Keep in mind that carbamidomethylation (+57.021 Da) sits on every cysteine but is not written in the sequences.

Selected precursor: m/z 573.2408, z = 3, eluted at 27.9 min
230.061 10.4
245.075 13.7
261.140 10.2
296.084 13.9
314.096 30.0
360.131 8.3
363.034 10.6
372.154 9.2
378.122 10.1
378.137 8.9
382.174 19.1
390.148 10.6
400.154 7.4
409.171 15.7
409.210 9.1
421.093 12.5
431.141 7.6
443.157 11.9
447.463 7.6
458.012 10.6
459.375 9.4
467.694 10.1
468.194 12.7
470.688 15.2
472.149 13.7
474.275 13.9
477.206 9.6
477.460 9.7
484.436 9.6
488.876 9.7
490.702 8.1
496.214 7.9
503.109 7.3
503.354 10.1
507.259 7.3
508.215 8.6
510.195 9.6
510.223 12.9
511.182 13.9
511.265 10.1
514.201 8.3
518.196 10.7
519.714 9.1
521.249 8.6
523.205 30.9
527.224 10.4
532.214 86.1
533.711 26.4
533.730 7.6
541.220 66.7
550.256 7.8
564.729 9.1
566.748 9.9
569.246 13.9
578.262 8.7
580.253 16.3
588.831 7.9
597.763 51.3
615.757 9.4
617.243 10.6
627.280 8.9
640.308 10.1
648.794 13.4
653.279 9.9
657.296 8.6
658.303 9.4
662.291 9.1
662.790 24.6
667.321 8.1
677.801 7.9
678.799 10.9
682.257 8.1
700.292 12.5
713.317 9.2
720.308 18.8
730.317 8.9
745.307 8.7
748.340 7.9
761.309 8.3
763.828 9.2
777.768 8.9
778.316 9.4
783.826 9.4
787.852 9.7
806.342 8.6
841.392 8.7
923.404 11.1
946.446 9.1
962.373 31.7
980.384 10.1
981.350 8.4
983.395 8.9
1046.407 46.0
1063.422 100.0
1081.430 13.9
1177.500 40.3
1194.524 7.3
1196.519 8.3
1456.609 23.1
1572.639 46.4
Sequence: EGDPHSHGYTLFDNE, tentative
Identified fragments:
mz,ion
1063.422,b10-H2O
532.214,b10-H2O²⁺
541.220,b10²⁺
597.763,b11²⁺
962.373,b9-H2O
1456.609,b13
720.308,y6-H2O
409.171,b8²⁺
1081.430,b10
245.075,y2-NH3
700.292,y12-NH3²⁺
518.196,b5-H2O
980.384,b9
662.291,b12-H2O²⁺
490.702,b9²⁺
400.154,b8-H2O²⁺
1194.524,b11

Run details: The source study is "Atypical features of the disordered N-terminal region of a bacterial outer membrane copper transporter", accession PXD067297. Species sampled: Caulobacter vibrioides NA1000. Proteolysis: trypsin. Tandem mass spectra were obtained on timsTOF Pro.